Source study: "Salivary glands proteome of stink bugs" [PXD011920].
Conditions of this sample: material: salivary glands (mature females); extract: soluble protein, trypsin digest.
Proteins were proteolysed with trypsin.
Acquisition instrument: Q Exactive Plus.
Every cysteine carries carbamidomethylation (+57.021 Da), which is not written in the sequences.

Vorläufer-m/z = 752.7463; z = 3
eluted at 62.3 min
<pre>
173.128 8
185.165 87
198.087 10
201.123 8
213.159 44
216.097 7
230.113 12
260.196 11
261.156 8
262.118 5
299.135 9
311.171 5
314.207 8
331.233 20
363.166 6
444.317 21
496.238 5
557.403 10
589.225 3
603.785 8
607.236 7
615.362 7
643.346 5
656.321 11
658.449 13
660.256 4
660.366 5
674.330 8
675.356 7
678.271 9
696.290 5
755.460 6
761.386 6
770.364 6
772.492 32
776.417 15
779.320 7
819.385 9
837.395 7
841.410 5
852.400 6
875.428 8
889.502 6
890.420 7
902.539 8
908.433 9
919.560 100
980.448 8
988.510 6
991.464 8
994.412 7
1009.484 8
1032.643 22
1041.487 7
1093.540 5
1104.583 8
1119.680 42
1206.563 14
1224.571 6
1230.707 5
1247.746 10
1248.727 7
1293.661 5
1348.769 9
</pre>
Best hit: LVTSDGTYATQSIFNTILAIK, 90%
Precursor mass error: +5.4 ppm
Matched intensity: 75%
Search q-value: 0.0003
Precursor neutral mass: 2255.217 Da
Annotation: int VT-CO (173.13); a2 (185.17); int QS-H2O (198.09); int VT (201.12); b2 (213.16); int QS (216.10); int TQ (230.11); y2 (260.20); int FN (262.12); b3 (314.21); y3 (331.23); int FNT (363.17); y4 (444.32); y5 (557.40); y11-H2O^2 (615.36); b7-H2O (656.32); y6 (658.45); b7 (674.33); y7-NH3 (755.46); y7 (772.49); b8-H2O (819.39); b8 (837.40); b9-H2O (890.42); y8-NH3 (902.54); b9 (908.43); y8 (919.56); b10-H2O (991.46); b10 (1009.48); y9 (1032.64); y10 (1119.68); b12-H2O (1206.56); b12 (1224.57); y11-NH3 (1230.71); y12 (1348.77)